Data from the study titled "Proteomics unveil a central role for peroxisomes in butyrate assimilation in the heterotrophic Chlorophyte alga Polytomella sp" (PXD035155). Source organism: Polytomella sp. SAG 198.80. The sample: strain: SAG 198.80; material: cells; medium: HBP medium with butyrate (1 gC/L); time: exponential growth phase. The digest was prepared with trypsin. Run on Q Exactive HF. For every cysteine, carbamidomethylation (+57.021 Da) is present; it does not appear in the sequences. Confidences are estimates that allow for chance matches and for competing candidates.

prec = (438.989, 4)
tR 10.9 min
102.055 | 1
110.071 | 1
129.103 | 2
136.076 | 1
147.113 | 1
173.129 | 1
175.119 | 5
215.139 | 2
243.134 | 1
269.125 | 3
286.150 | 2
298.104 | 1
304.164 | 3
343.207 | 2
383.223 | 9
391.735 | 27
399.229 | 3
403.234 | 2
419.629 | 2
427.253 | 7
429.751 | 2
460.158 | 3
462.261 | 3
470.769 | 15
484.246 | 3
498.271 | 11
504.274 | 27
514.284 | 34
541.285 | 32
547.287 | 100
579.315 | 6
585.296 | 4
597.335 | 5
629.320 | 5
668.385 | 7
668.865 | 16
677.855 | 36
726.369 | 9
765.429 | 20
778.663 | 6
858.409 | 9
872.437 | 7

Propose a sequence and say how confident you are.
IERPTESSAPSGRPLR, confident, 99%

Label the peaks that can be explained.
| m/z | ion |
|---|---|
| 175.12 | y1 |
| 343.21 | y6 2+ |
| 391.74 | y7 2+ |
| 427.25 | y8 2+ |
| 470.77 | y9 2+ |
| 514.28 | y10 2+ |
| 677.86 | y13 2+ |
| 504.27 | y14 3+ |
| 547.29 | y15 3+ |
| 243.13 | b2 |
| 399.23 | b3 |
| 597.34 | b5 |
| 726.37 | b6 |
| 668.39 | y6-NH3 |
| 765.43 | y7-NH3 |
| 383.22 | y7-NH3 2+ |
| 462.26 | y9-NH3 2+ |
| 215.14 | a2 |
| 286.15 | internal-ER |
| 102.06 | imm E |

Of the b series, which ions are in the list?
b2, b3, b5 and b6.

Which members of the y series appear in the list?
y1, y6, y7, y8, y9, y10, y13, y14 and y15.

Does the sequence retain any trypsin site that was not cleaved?
None present.

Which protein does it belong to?
Alfin N-terminal domain-containing protein (PPAR00522_LOCUS1895, A0A7S0YAB0, Polytomella parva), residues 158 to 173.